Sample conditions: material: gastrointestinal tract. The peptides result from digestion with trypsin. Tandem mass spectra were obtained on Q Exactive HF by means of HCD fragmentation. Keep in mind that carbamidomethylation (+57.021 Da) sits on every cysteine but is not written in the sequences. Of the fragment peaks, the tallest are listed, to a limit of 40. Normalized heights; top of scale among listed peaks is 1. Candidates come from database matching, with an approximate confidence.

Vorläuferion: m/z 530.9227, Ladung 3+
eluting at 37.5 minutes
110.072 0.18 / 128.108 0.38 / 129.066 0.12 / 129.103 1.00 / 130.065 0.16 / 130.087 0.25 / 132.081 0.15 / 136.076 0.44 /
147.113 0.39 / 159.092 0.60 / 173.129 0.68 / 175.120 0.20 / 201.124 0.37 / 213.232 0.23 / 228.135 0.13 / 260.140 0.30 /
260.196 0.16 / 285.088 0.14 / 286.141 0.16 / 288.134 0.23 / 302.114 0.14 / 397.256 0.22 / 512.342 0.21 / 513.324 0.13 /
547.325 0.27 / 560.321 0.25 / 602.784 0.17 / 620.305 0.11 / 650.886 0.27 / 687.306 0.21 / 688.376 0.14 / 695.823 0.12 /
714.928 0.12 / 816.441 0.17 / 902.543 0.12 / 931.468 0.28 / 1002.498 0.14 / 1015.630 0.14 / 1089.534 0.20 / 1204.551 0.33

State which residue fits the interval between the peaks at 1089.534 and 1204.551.
Here the gap is 115.017, a match for aspartate (D) with its residue mass of 115.027.

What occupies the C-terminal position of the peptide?
K = lysine.

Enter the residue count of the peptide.
Residues: 13.

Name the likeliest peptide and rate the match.
1. VTWDSADQQYHIK (prob. 99%)

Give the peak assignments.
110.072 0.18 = immonium H / 128.108 0.38 = ? / 129.066 0.12 = ? / 129.103 1.00 = y1-H2O / 130.065 0.16 = ? / 130.087 0.25 = y1-NH3 / 132.081 0.15 = ? / 136.076 0.44 = immonium Y /
147.113 0.39 = y1 / 159.092 0.60 = immonium W / 173.129 0.68 = a2 / 175.120 0.20 = ? / 201.124 0.37 = b2 / 213.232 0.23 = ? / 228.135 0.13 = ? / 260.140 0.30 = TW-CO internal /
260.196 0.16 = y2 / 285.088 0.14 = ? / 286.141 0.16 = ? / 288.134 0.23 = TW internal / 302.114 0.14 = WD internal / 397.256 0.22 = y3 / 512.342 0.21 = ? / 513.324 0.13 = ? /
547.325 0.27 = ? / 560.321 0.25 = y4 / 602.784 0.17 = y10++ / 620.305 0.11 = ? / 650.886 0.27 = ? / 687.306 0.21 = y11-NH3++ / 688.376 0.14 = y5 / 695.823 0.12 = y11++ /
714.928 0.12 = ? / 816.441 0.17 = y6 / 902.543 0.12 = ? / 931.468 0.28 = y7 / 1002.498 0.14 = y8 / 1015.630 0.14 = ? / 1089.534 0.20 = y9 / 1204.551 0.33 = y10

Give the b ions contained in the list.
b2.